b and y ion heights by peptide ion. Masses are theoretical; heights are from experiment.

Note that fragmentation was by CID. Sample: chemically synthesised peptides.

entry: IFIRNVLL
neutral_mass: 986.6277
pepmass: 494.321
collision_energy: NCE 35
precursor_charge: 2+
peak_mz: [428.77, 743.46, 372.23, 856.54, 727.48, 245.19, 261.16, 614.40, 458.30, 530.34, 374.24, 437.78, 644.39, 874.55]
abundance: [100, 94, 61, 59, 46, 24, 20, 11, 5, 5, 4, 4, 3, 3]
annotation: ["b7++", "b6", "b6++", "b7", "y6", "y2", "b2", "y5", "y4", "b4", "b3", "y7++", "b5", "y7"]

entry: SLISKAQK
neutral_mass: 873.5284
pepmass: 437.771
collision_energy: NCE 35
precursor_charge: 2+
peak_mz: [674.42, 337.71, 561.34, 201.12, 728.43, 394.26, 346.21, 314.21, 474.30, 147.11, 401.24, 529.33, 600.37]
abundance: [100, 74, 71, 38, 11, 10, 9, 8, 7, 4, 4, 3, 3]
annotation: ["y6", "y6++", "y5", "b2", "b7", "y7++", "y3", "b3", "y4", "y1", "b4", "b5", "b6"]

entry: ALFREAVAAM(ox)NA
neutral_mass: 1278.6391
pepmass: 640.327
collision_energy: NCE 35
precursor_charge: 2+
peak_mz: [787.45, 929.52, 858.48, 493.21, 351.13, 422.17, 688.38, 1076.56, 592.28, 595.80, 538.78, 617.34, 548.27, 204.10, 488.30, 465.26, 604.81, 663.31, 792.36, 948.46, 1095.53]
abundance: [100, 66, 56, 49, 32, 26, 23, 22, 17, 14, 13, 8, 7, 4, 3, 2, 2, 2, 2, 2, 1]
annotation: ["b7", "b9", "b8", "y5", "y3", "y4", "b6", "b10", "y6", "b11++", "b10++", "b5", "y10++", "y2", "b4", "b9++", "y11++", "y7", "y8", "y9", "y10"]

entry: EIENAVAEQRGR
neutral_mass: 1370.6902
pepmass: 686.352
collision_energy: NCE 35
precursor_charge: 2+
peak_mz: [500.77, 621.83, 516.30, 656.33, 443.75, 645.34, 716.38, 557.26, 1197.59, 565.29, 815.45, 984.46, 232.14, 486.22, 1140.56, 372.18, 408.23, 570.79, 727.36, 856.40, 1000.53, 358.69, 388.24]
abundance: [100, 85, 40, 32, 16, 15, 13, 11, 11, 10, 6, 6, 5, 5, 5, 3, 3, 3, 3, 3, 3, 2, 2]
annotation: ["y9++", "y11++", "y4", "b6", "y8++", "y5", "y6", "b5", "b11", "y10++", "y7", "b9", "y2", "b4", "b10", "b3", "y7++", "b10++", "b7", "b8", "y9", "y6++", "y3"]